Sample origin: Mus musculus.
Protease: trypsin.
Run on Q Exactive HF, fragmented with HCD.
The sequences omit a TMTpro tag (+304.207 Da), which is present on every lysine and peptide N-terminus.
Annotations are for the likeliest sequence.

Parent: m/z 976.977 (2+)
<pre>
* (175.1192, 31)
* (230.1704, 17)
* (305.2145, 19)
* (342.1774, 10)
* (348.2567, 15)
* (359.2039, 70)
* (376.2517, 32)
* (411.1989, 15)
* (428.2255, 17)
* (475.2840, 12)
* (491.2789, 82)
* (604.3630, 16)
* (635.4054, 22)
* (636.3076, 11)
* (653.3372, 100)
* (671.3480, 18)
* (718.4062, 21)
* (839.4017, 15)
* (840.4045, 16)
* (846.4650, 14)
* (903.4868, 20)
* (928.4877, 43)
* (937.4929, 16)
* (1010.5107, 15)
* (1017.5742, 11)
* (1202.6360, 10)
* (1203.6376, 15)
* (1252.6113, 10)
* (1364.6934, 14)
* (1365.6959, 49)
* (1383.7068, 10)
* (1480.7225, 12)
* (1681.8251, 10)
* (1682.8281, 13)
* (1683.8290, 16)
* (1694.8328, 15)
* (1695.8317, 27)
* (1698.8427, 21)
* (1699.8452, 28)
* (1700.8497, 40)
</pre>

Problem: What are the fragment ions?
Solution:
175.1192 y(1)
359.2039 y(3)
376.2517 b(1)
491.2789 b(2)
604.3630 b(3)
718.4062 b(4)
846.4650 b(5)
903.4868 b(6)
1202.6360 b(9)
342.1774 y(3)-NH3
428.2255 y(4)-H3PO4
653.3372 y(6)-H3PO4
839.4017 y(8)-H3PO4
1364.6934 y(13)-H3PO4
348.2567 a(1)
305.2145 tag ion
840.4045 y(8)-H3PO4 isotope

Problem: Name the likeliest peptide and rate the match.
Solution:
1) ADLNQGIGEPQS(ph)PSR (confidence 0.99)

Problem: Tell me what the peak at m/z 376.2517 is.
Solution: m/z 376.2517 is labelled b(1), which refers to the first residue (A), charge 1+.

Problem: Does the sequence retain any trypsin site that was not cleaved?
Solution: No.

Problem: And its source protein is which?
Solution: EF-hand domain-containing protein D2 (Efhd2, Q9D8Y0), residues 63 to 77.

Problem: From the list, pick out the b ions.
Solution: b1, b2, b3, b4, b5, b6 and b9.